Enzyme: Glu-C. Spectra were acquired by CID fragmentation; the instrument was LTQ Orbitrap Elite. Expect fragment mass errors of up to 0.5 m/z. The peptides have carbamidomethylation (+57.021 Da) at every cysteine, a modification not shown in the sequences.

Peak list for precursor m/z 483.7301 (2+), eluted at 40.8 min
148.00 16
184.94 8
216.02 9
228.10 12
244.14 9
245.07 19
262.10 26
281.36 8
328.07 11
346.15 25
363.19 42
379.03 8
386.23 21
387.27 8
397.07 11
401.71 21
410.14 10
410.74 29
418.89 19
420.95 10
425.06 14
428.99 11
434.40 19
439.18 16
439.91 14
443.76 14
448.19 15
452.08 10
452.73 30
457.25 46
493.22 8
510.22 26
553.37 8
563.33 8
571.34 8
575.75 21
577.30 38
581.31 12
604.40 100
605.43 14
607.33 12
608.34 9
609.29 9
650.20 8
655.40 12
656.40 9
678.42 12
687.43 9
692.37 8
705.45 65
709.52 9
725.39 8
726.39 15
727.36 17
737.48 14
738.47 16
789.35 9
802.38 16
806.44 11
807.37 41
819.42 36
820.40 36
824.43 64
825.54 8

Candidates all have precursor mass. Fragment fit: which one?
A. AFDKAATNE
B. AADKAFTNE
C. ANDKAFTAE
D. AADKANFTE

AADKAFTNE, candidate B. Ion types: b and y; matched: 9 for A, 14 for B, 5 for C and 11 for D.

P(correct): 0.99
Identified fragments: 148.00 (y1); 244.14 (y2-H2O); 245.07 (y2-NH3); 262.10 (y2); 346.15 (y3-NH3); 363.19 (y3); 386.23 (b4); 387.27 (b4 iso1); 439.18 (b5-H2O or y8-H2O++); 448.19 (y8++); 457.25 (b5); 493.22 (y4-NH3); 510.22 (y4); 563.33 (y5-H2O); 581.31 (y5); 604.40 (b6); 605.43 (b6 iso1); 687.43 (b7-H2O); 692.37 (y6-NH3); 705.45 (b7); 709.52 (y6); 802.38 (b8-NH3); 806.44 (y7-H2O); 807.37 (y7-NH3); 819.42 (b8); 824.43 (y7); 825.54 (y7 iso1)